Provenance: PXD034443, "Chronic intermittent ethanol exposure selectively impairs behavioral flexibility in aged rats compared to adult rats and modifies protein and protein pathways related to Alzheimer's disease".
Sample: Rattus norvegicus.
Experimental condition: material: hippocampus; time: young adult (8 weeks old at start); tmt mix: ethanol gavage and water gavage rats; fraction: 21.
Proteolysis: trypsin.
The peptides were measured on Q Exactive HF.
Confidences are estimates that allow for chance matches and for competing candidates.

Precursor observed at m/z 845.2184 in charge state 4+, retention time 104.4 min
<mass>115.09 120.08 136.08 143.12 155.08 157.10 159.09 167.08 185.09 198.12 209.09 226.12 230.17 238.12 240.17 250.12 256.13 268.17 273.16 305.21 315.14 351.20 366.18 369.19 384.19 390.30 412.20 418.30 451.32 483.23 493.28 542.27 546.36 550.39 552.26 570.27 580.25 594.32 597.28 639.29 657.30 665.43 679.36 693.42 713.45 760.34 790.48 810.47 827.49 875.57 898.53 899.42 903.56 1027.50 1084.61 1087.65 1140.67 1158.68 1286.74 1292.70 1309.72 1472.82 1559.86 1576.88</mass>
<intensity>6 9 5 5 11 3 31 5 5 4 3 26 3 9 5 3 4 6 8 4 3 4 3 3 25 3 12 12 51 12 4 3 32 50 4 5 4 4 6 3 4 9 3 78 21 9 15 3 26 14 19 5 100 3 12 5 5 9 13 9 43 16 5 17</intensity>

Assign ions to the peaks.
y1 +K[TMTpro] (451.32); y2 +V (550.39); y3 +Y (713.45); y4 +N (827.49); y5 +A (898.53); y6 +W (1084.61); y8 +PQ (1309.72); y11 +PGI (1576.88); b1 +[TMTpro]-L (418.30); b2 +Q (546.36); b3 +F (693.42); b4 +P (790.48); b5 +L (903.56); b7 +PS (1087.65); b8 +A (1158.68); b9 +Q (1286.74); b10 +W (1472.82); b11 +S (1559.86); y4-NH3 (810.47); y8-NH3 (1292.70); b8-H2O (1140.67); a1 (390.30); a3 (665.43); a5 (875.57); int(PG) (155.08); int(PS-CO) (157.10); int(PS-H2O) (167.08); int(PS) (185.09); int(PQ-CO) (198.12); int(PQ) (226.12); int(PSA-H2O) (238.12); int(PSA) (256.13); int(PGI) (268.17); int(QW) (315.14); int(PSAQ) (384.19); int(PQW) (412.20); int(PQWA) (483.23); int(PGIPQ) (493.28); int(PSAQW) (570.27); int(PLPSAQ) (594.32); int(PQWAN) (597.28); int(PSAQWS) (657.30); int(PGIPQW) (679.36); int(PQWANY) (760.34); F immonium (120.08); Y immonium (136.08); W immonium (159.09); tag ion (305.21)

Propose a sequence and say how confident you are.
#1 [TMTpro]-LQFPLPSAQWSLEPGIPQWANYVK[TMTpro] (high, 99%)